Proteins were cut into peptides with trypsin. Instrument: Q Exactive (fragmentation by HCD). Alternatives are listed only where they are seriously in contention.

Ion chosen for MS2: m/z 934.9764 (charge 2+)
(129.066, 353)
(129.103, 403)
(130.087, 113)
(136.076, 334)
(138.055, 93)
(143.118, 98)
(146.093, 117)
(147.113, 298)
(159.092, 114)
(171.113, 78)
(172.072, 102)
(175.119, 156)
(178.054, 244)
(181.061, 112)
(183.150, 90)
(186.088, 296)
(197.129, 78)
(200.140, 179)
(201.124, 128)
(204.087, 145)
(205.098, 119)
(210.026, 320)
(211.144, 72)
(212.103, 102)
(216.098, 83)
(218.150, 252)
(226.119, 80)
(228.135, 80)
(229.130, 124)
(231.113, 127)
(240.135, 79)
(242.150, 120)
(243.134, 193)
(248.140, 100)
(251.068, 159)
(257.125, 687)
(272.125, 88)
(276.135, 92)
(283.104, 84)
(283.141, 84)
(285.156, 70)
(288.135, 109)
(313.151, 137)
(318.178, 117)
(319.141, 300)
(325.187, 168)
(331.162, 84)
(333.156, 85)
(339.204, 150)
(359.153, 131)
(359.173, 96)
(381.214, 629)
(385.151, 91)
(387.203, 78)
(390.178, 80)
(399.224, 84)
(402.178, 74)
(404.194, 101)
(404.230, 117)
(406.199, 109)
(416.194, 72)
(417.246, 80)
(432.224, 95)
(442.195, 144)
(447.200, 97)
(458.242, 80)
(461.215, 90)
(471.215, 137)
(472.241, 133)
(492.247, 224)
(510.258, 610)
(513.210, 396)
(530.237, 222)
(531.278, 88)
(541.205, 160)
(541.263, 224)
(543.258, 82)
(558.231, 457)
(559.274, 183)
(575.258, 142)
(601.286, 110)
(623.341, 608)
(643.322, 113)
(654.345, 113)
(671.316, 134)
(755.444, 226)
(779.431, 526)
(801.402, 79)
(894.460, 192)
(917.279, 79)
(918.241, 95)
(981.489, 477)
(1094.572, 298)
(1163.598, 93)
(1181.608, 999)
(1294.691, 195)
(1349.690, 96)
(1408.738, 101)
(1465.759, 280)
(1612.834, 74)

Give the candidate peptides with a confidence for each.
1. AGQFGNISLSDGVIEYAK (prob. 99%)

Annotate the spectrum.
- b2, 129.07
- y1-H2O, 129.10
- y1-NH3, 130.09
- Imm-Y, 136.08
- y1, 147.11
- int(GN), 172.07
- int(GQ), 186.09
- y2-H2O, 200.14
- y2-NH3, 201.12
- int(FG), 205.10
- y2, 218.15
- int(NI), 228.14
- a3, 229.13
- int(IE), 243.13
- int(QF-CO), 248.14
- b3, 257.13
- int(DGV), 272.13
- int(QF), 276.14
- int(GNI), 285.16
- int(FGN), 319.14
- int(GQF), 333.16
- y3, 381.21
- int(GQFG), 390.18
- int(GVIE), 399.22
- b4, 404.19
- int(IEY), 406.20
- int(FGNI), 432.22
- int(QFGN), 447.20
- b5, 461.22
- y4-H2O, 492.25
- y4, 510.26
- b6-NH3, 558.23
- b6, 575.26
- y5, 623.34
- b7-NH3, 671.32
- y7, 779.43
- y8, 894.46
- y9, 981.49
- y10, 1094.57
- y11-H2O, 1163.60
- y11, 1181.61
- y12, 1294.69
- y13, 1408.74
- y14, 1465.76
- y15, 1612.83

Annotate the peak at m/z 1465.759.
The annotation at m/z 1465.759 is y14, which stands for the last 14 residues (GNISLSDGVIEYAK), charge 1+.